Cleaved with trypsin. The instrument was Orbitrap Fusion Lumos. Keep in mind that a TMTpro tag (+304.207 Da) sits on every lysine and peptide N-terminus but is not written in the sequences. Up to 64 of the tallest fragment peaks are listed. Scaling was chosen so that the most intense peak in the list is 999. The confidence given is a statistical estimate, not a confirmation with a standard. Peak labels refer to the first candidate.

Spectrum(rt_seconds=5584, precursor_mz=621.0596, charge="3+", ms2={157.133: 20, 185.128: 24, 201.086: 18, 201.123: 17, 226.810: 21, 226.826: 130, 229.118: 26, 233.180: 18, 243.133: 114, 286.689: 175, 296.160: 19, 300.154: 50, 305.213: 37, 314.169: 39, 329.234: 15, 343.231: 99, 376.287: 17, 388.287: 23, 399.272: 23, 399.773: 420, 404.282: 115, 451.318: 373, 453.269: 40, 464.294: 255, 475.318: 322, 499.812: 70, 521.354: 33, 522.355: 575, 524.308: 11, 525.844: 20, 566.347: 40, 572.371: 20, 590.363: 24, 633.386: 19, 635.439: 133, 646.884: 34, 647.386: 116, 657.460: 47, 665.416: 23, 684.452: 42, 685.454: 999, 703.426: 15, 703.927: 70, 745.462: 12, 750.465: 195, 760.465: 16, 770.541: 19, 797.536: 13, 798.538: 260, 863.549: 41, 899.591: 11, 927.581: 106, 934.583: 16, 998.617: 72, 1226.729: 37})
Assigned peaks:
- y1+, 451.318
- y2+, 522.355
- y3+, 635.439
- y4+, 750.465
- y5+, 863.549
- y6+, 934.583
- b1+, 404.282
- b2+, 475.318
- b3+, 572.371
- b4+, 685.454
- b5+, 798.538
- b6+, 927.581
- b7+, 998.617
- b9+, 1226.729
- a1+, 376.287
- a4+, 657.460
- a5+, 770.541
- a6+, 899.591
- int AL-CO, 157.133
- int AL, 185.128
- int EA, 201.086
- int LD-CO, 201.123
- int LD, 229.118
- int LE, 243.133
- int LEA-H2O, 296.160
- int ALD, 300.154
- int LEA, 314.169
- int PLLE, 453.269
- int PLLEA, 524.308
- whole tag, 305.213
Top hit: VAPLLEALDIAK
Estimated probability: 0.99
Close rivals: -
Mods: only the fixed ones | Elemental formula: C74[13C]14H151N15[15N]4O23 | Calculated monoisotopic mass: 1860.1581 Da | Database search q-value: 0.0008 | Measured neutral mass: 1860.157 Da | Termini: one end was not made by the enzyme | Residues whose order the peaks leave open: none